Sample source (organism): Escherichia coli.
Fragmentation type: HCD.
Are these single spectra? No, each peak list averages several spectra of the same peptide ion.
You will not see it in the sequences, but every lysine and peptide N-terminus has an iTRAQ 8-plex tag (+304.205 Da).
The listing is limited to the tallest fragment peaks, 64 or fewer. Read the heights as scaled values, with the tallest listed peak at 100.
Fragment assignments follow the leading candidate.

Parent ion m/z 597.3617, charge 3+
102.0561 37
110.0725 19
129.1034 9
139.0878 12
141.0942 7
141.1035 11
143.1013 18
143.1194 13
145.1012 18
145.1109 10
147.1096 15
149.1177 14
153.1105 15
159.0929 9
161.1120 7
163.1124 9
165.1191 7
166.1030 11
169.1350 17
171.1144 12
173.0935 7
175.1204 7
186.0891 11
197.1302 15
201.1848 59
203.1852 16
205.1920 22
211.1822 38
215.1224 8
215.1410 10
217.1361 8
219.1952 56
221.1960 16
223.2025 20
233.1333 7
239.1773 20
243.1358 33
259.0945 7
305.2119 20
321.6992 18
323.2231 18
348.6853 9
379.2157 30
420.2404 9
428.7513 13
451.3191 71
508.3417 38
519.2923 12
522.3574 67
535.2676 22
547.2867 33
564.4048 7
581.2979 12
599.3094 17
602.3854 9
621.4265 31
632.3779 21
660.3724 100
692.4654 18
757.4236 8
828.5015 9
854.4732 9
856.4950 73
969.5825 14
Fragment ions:
- b3, 660.3724
- b5, 856.4950
- y1, 451.3191
- y2, 522.3574
- imm. E, 102.0561
- b2, 547.2867
- y3, 621.4265
- a3, 632.3779
- whole tag, 305.2119
- y4, 692.4654
- b6, 969.5825
- a2, 519.2923
- a5, 828.5015
- b4, 757.4236
Leading candidate: E(pyro)MLPVLEAVAK (confidence 0.99)
Modified residues: cyclisation to pyroglutamate on E1
Monoisotopic mass: 1789.0633 Da
Bond coverage: 9 of 10
Taxon: Escherichia coli
Order taken from the database: E1-M2